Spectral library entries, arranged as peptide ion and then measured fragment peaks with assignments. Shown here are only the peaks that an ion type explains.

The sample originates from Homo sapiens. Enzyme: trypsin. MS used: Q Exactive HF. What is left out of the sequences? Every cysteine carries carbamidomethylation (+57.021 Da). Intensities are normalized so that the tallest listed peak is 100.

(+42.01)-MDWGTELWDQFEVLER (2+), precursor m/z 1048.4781
159.092	100	Imm-W
175.118	37	y1
302.111	8	internal DW
417.244	15	y3
447.163	15	a3
475.168	11	b3
516.312	9	y4
532.183	13	b4
615.219	11	b5-H2O
633.234	9	b5
645.351	9	y5
744.258	29	b6-H2O
920.479	16	y7
1035.503	41	y8
1221.581	58	y9
1334.650	30	y10
1463.702	9	y11
Confidence: near certain

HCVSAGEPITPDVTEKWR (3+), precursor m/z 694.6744
102.055	10	Imm-E
110.072	27	Imm-H
175.118	18	y1
183.149	24	internal PI-CO
187.072	5	internal GE
211.144	20	internal PI
213.087	8	internal PD
215.139	7	internal IT
298.096	29	b2
312.190	33	internal PIT
361.196	8	y2
371.154	8	b7^2+
397.165	6	b3
419.682	36	b8^2+
489.288	7	y3
515.769	29	y8^2+
555.233	10	b5
566.289	24	y9^2+
612.255	22	b6
618.336	8	y4
671.365	7	y11^2+
713.301	7	a7
719.376	23	y5
723.283	11	b7-H2O
741.299	100	b7
818.444	28	y6
933.473	20	y7
951.441	8	b9
1030.534	91	y8
1131.576	27	y9
Confidence: near certain

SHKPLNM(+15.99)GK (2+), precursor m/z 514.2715
110.072	16	Imm-H
129.103	27	y1-H2O
130.087	3	y1-NH3
147.113	5	y1
197.103	21	a2
204.134	5	y2
207.088	3	b2-H2O
225.098	100	b2
266.161	10	internal HK
287.172	2	y3-CH4SO
325.188	4	internal PLN
351.170	7	y3
353.194	5	b3
401.215	8	y4-CH4SO
465.215	4	y4
472.222	2	internal PLNM(+15.99)
482.275	3	precursor-CH4SO^2+
611.351	38	y6-CH4SO
675.348	30	y6
739.446	15	y7-CH4SO
803.446	11	y7
Confidence: near certain